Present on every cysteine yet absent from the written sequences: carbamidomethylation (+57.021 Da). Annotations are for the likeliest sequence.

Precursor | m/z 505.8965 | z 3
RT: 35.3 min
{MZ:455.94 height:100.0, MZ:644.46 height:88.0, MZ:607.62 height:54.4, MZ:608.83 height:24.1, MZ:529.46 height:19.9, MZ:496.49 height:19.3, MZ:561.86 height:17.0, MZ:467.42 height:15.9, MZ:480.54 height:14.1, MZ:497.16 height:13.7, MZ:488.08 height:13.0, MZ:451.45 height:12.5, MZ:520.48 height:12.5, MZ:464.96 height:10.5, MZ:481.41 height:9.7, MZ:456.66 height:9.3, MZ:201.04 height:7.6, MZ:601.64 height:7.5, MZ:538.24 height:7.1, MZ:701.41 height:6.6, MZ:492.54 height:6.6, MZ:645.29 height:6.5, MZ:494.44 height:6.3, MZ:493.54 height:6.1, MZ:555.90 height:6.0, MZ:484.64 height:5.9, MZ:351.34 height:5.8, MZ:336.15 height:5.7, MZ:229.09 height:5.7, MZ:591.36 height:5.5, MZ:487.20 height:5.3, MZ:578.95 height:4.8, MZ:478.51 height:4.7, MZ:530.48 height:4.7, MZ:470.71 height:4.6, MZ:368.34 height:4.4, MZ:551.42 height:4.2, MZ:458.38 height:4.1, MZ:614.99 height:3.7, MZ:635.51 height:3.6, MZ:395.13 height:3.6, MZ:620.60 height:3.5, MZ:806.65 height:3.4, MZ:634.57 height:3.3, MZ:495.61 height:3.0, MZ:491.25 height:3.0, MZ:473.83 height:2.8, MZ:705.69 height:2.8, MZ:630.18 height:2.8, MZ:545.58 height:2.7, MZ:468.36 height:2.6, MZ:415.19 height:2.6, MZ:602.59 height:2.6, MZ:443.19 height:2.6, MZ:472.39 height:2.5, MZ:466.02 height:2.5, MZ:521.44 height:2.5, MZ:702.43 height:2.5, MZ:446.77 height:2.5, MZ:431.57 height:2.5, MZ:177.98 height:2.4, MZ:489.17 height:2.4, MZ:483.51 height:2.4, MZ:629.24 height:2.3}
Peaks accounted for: none made
Proposed peptide: none found
Precursor neutral mass: 1514.668 Da

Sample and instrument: Digestion protease: trypsin. Spectra were recorded on LTQ Orbitrap Elite using CID fragmentation. Fragments were measured at unit resolution, so match them within 0.5 m/z.